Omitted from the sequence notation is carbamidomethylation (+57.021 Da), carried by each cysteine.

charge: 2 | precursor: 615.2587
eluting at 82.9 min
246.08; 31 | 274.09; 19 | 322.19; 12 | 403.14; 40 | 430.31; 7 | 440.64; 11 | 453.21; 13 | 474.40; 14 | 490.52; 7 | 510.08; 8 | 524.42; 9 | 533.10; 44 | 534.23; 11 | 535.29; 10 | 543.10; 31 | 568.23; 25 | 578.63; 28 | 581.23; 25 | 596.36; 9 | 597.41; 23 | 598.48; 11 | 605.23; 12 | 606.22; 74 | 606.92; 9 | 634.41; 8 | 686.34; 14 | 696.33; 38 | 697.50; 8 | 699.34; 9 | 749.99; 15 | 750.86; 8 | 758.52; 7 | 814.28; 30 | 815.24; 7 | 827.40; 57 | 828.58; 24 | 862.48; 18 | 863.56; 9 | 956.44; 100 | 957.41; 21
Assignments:
y(2) +FR	322.19
y(3) +M	453.21
y(4) +D	568.23
y(5) +Q	696.33
y(6) +M	827.40
y(7) +E	956.44
b(2) +CL	274.09
b(3) +E	403.14
b(4) +M	534.23
a(2)	246.08
precursor-H2O 2+	606.22
y(5) M+1	697.50
y(6) M+1	828.58
y(7) M+1	957.41
Hits:
* CLEMQDMFR (0.99)
Elemental formula: C50H80N14O16S3
Calculated monoisotopic mass: 1228.5039 Da
Backbone bonds with an ion: 6 of 8
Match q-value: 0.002
Protein's organism: Thermaerobacillus caldiproteolyticus
Measured neutral mass: 1228.503 Da

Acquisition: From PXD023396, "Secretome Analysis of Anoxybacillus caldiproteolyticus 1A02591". The biological source of the sample is Thermaerobacillus caldiproteolyticus. The digestion used trypsin. Instrument: LTQ Orbitrap Elite, CID. Fragment tolerance: 0.5 m/z.